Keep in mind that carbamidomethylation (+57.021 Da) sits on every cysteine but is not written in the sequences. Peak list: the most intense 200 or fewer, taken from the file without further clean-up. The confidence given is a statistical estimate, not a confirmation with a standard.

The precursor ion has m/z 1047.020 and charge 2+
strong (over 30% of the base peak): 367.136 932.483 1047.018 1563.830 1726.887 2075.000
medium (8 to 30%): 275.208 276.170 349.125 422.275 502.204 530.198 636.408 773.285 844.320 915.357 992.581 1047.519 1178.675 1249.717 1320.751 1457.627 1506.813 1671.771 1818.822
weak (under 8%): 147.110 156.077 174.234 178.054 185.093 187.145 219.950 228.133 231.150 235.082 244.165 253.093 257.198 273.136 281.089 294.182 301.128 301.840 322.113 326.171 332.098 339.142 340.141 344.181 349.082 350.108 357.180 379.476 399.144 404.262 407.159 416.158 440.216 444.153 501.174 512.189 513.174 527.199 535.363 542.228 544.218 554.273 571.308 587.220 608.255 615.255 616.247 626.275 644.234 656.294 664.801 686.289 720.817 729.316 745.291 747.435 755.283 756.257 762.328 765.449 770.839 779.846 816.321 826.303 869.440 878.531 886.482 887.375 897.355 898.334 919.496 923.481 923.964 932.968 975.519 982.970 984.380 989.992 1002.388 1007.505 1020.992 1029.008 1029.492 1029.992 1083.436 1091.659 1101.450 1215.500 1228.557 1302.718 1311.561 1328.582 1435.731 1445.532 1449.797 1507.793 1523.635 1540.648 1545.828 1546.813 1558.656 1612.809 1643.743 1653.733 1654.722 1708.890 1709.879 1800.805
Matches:
* NDHYGGEAASVNLETLFKK, probability 0.99
Theoretical neutral mass: 2092.0225 Da
Matched intensity: 85%
Bonds covered: 18 of 18
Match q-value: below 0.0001
Protein match: Rab GDP dissociation inhibitor (SMACR_01701, A0A8S9A132)
Protein positions: 40-58
Measured neutral mass: 2092.025 Da
Order taken from the database: none
Annotated peaks: y1 147.110; int. NL 228.133; int. DH 253.093; y2-H2O 257.198; int. HY-CO 273.136; y2 275.208; int. FK 276.170; int. HY 301.128; int. LET-H2O 326.171; a3 339.142; int. LET 344.181; b3-H2O 349.125; b3-NH3 350.108; b3 367.136; y3-H2O 404.262; int. YGGE 407.159; int. DHY 416.158; y3 422.275; a4 502.204; b4-H2O 512.189; b4-NH3 513.174; b4 530.198; y4 535.363; b11-H2O^2 542.228; b5 587.220; b12^2 608.255; a6 616.247; y5 636.408; b6 644.234; b13^2 664.801; b14^2 729.316; a7 745.291; y6-H2O 747.435; b7-H2O 755.283; b7-NH3 756.257; y6 765.449; b15-H2O^2 770.839; b7 773.285; b15^2 779.846; a8 816.321; b8-H2O 826.303; b8 844.320; y7 878.531; b9-H2O 897.355; b9-NH3 898.334; b9 915.357; y17-H2O^2 923.481; y17-NH3^2 923.964; y17^2 932.483; b10-H2O 984.380; y18^2 989.992; y8 992.581; b10 1002.388; precursor^2 1047.018; precursor^2 13C 1047.519; b11-H2O 1083.436; b11 1101.450; y10 1178.675; b12 1215.500; y11 1249.717; b13-NH3 1311.561; y12 1320.751; b13 1328.582; y13 1449.797; b14 1457.627; y14 1506.813; b15-H2O 1540.648; y15-H2O 1545.828; y15-NH3 1546.813; b15 1558.656; y15 1563.830; b16-H2O 1653.733; b16 1671.771; y16-H2O 1708.890; y16-H2O 13C 1709.879; y16 1726.887; b17-H2O 1800.805; b17 1818.822

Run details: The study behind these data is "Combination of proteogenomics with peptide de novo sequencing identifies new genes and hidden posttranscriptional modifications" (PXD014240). Sample source (organism): Sordaria macrospora. Sample conditions: strain: R19027 (wild type); genotype: wild type; genome: PRJNA391581; material: mycelium; time: 7 days; medium: BMM liquid medium; method: trypsin digestion, pH 8. Protease used: trypsin.